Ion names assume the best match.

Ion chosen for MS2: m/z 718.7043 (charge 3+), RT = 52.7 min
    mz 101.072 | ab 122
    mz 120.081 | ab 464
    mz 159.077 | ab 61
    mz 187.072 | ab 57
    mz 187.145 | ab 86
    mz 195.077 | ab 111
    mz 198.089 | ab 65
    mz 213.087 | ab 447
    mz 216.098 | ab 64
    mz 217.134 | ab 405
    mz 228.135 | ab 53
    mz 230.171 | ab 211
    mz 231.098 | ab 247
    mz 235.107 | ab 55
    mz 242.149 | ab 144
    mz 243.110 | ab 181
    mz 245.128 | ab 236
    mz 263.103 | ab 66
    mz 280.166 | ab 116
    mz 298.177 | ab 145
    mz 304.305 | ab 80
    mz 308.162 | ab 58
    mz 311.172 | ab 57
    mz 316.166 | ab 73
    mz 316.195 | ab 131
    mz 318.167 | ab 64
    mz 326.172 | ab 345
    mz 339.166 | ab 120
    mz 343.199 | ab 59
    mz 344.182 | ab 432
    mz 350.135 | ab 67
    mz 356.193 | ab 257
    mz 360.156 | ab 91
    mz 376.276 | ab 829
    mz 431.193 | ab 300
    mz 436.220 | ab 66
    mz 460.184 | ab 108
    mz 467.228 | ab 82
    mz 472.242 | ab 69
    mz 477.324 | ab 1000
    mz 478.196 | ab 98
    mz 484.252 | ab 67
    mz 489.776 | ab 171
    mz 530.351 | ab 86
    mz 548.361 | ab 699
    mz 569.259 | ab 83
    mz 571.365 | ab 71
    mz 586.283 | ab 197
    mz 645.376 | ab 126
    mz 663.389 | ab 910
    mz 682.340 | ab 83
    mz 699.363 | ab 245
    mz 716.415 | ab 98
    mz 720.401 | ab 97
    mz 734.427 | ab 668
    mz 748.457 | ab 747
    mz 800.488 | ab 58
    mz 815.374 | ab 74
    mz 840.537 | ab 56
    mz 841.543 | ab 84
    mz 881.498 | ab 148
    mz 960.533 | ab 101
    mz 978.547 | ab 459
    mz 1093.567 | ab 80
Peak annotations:
101.072 → imm Q
120.081 → imm F
159.077 → int(AD-CO)
187.072 → int(AD)
198.089 → int(QS-H2O)
213.087 → b(2)-H2O
216.098 → int(QS)
217.134 → int(PF-CO)
228.135 → int(NL)
230.171 → cleaved tag
231.098 → b(2)
235.107 → int(SF)
242.149 → int(IQ)
243.110 → int(QN)
245.128 → int(PF)
263.103 → int(FD)
316.166 → int(PFA)
326.172 → b(3)-H2O
343.199 → int(TIQ)
344.182 → b(3)
350.135 → int(SFD)
356.193 → int(IQN)
360.156 → int(FDP)
376.276 → y(1)
431.193 → int(DPFA)
472.242 → b(4)
477.324 → y(2)
478.196 → int(QSFD)
484.252 → int(QNLQ)
489.776 → y(7)++
530.351 → y(3)-H2O
548.361 → y(3)
569.259 → b(5)-NH3
586.283 → b(5)
645.376 → y(4)-H2O
663.389 → y(4)
682.340 → b(6)-NH3
699.363 → b(6)
716.415 → y(5)-H2O
734.427 → y(5)
881.498 → y(6)
960.533 → y(7)-H2O
978.547 → y(7)
1093.567 → y(8)
Peptide matches:
* [Acetyl]-STIQNLQSFDPFADATK[TMT6plex] (99%)
Calculated monoisotopic mass: 2153.0844 Da | Precursor mass error: +3.1 ppm | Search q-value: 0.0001 | Taxon: Rattus norvegicus | Residues the ladder does not order: S1-T2, Q7-F9

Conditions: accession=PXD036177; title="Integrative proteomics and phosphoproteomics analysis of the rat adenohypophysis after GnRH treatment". Species: Rattus norvegicus. Conditions of this sample: material: adenohypophysis; multiplexed conditions: negative control and GnRH (gonadorelin) treated. The peptides come from proteins digested with trypsin. Precursors were fragmented using HCD; instrument: Q Exactive HF.